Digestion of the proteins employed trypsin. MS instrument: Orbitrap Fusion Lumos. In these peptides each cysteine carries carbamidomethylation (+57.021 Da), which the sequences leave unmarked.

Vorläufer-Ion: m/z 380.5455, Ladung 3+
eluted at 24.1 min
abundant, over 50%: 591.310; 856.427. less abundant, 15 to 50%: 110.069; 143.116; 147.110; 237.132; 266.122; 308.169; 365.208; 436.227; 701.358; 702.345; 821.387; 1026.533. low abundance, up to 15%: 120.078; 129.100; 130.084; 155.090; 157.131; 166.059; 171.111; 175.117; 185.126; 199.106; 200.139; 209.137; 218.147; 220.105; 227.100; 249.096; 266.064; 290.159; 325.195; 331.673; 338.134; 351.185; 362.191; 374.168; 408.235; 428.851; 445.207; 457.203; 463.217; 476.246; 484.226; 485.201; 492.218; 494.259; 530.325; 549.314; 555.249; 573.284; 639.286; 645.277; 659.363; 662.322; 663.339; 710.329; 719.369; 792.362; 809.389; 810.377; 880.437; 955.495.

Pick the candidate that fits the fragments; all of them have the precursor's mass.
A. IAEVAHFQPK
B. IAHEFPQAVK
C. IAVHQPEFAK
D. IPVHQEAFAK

C
The b and y ions that match come to 4 for A, 4 for B, 10 for C and 3 for D.

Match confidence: 99%
Labelled peaks: 110.069: imm(H), 120.078: imm(F), 129.100: y1-H2O, 130.084: y1-NH3, 143.116: int. AV-CO, 147.110: y1, 157.131: a2, 171.111: int. AV, 185.126: b2, 199.106: int. PE-CO, 200.139: y2-H2O, 209.137: int. VH-CO, 218.147: y2, 227.100: int. PE, 237.132: int. VH, 266.122: int. HQ, 308.169: int. AVH, 351.185: y6-H2O++, 374.168: int. PEF, 436.227: int. AVHQ, 445.207: int. PEFA, 476.246: y4-H2O, 492.218: int. HQPE, 494.259: y4, 549.314: b5, 591.310: y5, 701.358: y6-H2O, 702.345: y6-NH3, 719.369: y6, 856.427: y7, 955.495: y8, 1026.533: y9